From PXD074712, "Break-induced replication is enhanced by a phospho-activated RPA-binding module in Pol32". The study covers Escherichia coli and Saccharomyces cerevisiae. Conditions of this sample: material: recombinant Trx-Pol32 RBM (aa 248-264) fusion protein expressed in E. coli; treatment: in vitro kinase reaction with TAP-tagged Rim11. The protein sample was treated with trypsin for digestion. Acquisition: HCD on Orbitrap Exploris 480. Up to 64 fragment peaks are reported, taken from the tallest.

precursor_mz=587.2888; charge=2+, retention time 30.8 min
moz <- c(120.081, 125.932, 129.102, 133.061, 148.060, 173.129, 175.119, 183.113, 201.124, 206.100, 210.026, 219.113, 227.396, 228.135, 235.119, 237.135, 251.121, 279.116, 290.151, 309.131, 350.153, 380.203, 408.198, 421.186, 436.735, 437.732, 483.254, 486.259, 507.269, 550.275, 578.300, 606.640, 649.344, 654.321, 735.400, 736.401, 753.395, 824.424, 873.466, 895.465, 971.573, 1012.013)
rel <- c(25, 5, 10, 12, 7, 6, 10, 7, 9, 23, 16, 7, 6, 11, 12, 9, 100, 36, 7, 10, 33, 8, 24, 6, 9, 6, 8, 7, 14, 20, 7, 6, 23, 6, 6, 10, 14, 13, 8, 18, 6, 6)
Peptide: MFAAVGNHVVE [secure, 99%]
Mods: none; Elemental formula: C52H80N14O15S; Monoisotopic mass: 1172.5648 Da; Error: -1.5 ppm; Share of listed intensity explained: 57%; Bond coverage: 6 of 10; Protein match: Ribosomal small subunit pseudouridine synthase A (rsuA, P0AA45); Protein positions: 189-199; Taxon: Escherichia coli; Cleavage: one end was not made by the enzyme
Peak annotations: immonium F = 120.081; y1 = 148.060; internal FA = 219.113; internal AVG = 228.135; internal HV = 237.135; a2 = 251.121; b2 = 279.116; y5-H2O^2 = 290.151; internal GNH = 309.131; b3 = 350.153; internal VGNH = 408.198; b4 = 421.186; y4 = 483.254; y6 = 654.321; y7 = 753.395; y8 = 824.424; y9 = 895.465